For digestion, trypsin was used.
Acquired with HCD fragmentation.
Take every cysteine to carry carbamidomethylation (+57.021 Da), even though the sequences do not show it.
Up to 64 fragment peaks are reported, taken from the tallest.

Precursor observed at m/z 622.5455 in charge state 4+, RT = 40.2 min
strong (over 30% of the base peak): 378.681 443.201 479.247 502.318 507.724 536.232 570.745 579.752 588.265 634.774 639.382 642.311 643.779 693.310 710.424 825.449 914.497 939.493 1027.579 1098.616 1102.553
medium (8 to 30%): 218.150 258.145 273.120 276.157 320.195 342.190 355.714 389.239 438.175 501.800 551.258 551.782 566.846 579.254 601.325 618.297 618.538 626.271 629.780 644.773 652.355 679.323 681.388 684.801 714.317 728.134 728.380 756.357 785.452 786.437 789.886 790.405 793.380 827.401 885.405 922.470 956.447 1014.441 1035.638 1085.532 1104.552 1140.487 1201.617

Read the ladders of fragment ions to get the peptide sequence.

The neutral mass of the precursor (m/z 622.5455, 4+) is 2486.153 Da.

y series from the C-terminal end, starting value H2O + H+ (19.018):
y2 276.157: +257.139 = a mass that would fit E + K, or R + T
y3 389.239: +113.082 = L/I
y4 502.318: +113.079 = L/I
y5 639.382: +137.064 = H
y6 710.424: +71.042 = A
y7 825.449: +115.025 = D
y8 939.493: +114.044 = N
y9 1102.553: +163.060 = Y
y10 1201.617: +99.064 = V
Subtract the last y ion from the whole peptide (MH+): 1285.54 = residues left unassigned

In the b series, reading runs from the N-terminus and begins at a proton (1.007):
b(n) 342.190: +341.183 = residues left unassigned
b(n) 479.247: +137.057 = H
b(n) 642.311: +163.064 = Y
b(n) 756.357: +114.046 = N
b(n) 885.405: +129.048 = E
b(n) 1014.441: +129.036 = E

The complement of y 1201.617 lies 272.11 from b 1014.441: residues left unassigned

That gives {341.183}HYNEE{272.11}VYNDAHLL{257.139}; these steps do not settle the rest. Mass does not tell L from I, so L stands for either.

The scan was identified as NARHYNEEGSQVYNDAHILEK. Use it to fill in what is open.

- NAR: calculated 341.181, observed 341.183
- GSQ: calculated 272.112, observed 272.11
- EK: calculated 257.138, observed 257.139
Whole peptide: calculated 2486.157 Da, measured 2486.153.

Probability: 99%
Ion assignments:
939.493: y(8)
643.779: b(11)²⁺
1102.553: y(9)
634.774: b(11)-H2O²⁺
570.745: b(10)-H2O²⁺
479.247: b(4)
507.724: b(8)²⁺
579.752: b(10)²⁺
693.310: b(12)²⁺
443.201: b(7)²⁺
825.449: y(7)
710.424: y(6)
502.318: y(4)
378.681: b(6)²⁺
639.382: y(5)
536.232: b(9)²⁺
642.311: b(5)
389.239: y(3)
756.357: b(6)
551.782: y(9)²⁺
1201.617: y(10)
1085.532: y(9)-NH3
684.801: b(12)-NH3²⁺
342.190: b(3)
276.157: y(2)
1014.441: b(8)
793.380: y(14)-NH3²⁺
1140.487: b(10)-H2O
885.405: b(7)
438.175: int NDAH
320.195: y(5)²⁺
258.145: y(2)-H2O
922.470: y(8)-NH3
618.297: p-NH3⁴⁺
273.120: int GSQ
355.714: y(6)²⁺